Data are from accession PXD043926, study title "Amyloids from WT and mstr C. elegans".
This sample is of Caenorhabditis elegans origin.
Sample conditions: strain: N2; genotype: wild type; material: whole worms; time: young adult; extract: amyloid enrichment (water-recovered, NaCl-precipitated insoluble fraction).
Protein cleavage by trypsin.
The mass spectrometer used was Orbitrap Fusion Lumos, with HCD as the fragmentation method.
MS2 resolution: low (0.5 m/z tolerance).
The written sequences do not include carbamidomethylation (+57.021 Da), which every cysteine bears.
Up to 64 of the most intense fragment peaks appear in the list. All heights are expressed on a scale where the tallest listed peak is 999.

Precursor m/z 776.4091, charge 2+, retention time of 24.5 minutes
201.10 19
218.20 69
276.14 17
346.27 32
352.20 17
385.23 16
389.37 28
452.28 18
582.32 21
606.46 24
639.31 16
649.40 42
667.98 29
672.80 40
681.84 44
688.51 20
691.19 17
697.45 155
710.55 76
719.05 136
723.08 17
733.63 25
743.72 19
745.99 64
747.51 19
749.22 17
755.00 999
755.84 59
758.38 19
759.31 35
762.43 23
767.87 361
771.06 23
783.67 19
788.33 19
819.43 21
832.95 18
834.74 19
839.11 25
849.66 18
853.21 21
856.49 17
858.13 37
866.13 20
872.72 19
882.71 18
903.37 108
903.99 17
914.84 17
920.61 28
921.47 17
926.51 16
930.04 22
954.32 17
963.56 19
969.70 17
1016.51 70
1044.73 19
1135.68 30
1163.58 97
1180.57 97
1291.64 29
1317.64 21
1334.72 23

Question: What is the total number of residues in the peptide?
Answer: The peptide is 13 residues long.

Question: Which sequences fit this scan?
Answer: DLRNTSTDLFK[Carbamyl]AK (very likely)

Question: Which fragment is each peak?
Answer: 767.87 [p-H2O^2+]; 719.05 [y12^2+]; 903.37 [b8]; 1163.58 [b10]; 1016.51 [b9]; 218.20 [y2]; 649.40 [y5]; 667.98 [b11^2+]; 389.37 [y3]; 1334.72 [b11]; 1317.64 [b11-NH3]; 582.32 [b5-H2O]

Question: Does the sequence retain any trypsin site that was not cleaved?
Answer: The missed-cleavage count is 1, with no cut after R3.

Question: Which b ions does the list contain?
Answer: b8, b9, b10 and b11.